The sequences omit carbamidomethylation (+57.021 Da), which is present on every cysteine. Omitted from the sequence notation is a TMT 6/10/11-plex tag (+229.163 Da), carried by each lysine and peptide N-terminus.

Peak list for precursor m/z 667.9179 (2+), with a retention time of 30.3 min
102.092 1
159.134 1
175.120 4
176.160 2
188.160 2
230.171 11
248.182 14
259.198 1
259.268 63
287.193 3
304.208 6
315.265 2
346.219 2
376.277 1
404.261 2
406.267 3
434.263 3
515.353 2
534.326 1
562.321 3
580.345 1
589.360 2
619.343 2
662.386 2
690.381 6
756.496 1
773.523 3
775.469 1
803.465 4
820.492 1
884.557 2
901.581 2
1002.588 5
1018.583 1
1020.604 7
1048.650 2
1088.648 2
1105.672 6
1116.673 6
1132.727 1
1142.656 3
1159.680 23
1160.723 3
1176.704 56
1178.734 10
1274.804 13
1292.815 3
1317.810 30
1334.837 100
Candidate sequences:
1) GFQGAIKR - high
Elemental formula: C55[13C]8H105N15[15N]2O14
Theoretical neutral mass: 1333.8236 Da
Precursor mass error: -1.8 ppm
Backbone bonds with an ion: 7 of 7
Protein: Large ribosomal subunit protein uL3 (rplC, P42920)
Taxon: Bacillus subtilis
Peak annotations:
m/z 175.12: y1
m/z 773.52: y5
m/z 901.58: y6
m/z 1048.65: y7
m/z 287.19: b1
m/z 434.26: b2
m/z 562.32: b3
m/z 619.34: b4
m/z 690.38: b5
m/z 803.47: b6
m/z 1160.72: b7
m/z 515.35: y2-NH3
m/z 756.50: y5-NH3
m/z 884.56: y6-NH3
m/z 259.20: a1
m/z 406.27: a2
m/z 534.33: a3
m/z 662.39: a5
m/z 775.47: a6
m/z 1132.73: a7
m/z 1334.84: precursor
m/z 230.17: cleaved tag

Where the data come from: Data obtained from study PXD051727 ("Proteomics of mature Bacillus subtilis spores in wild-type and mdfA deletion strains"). The sample is from Bacillus subtilis PY79. Conditions of this sample: strain: PY79; material: mature spores; extract: high pH reversed-phase peptide fraction; fraction: 8. The proteins were cleaved with trypsin. The peptides were measured on Orbitrap Fusion.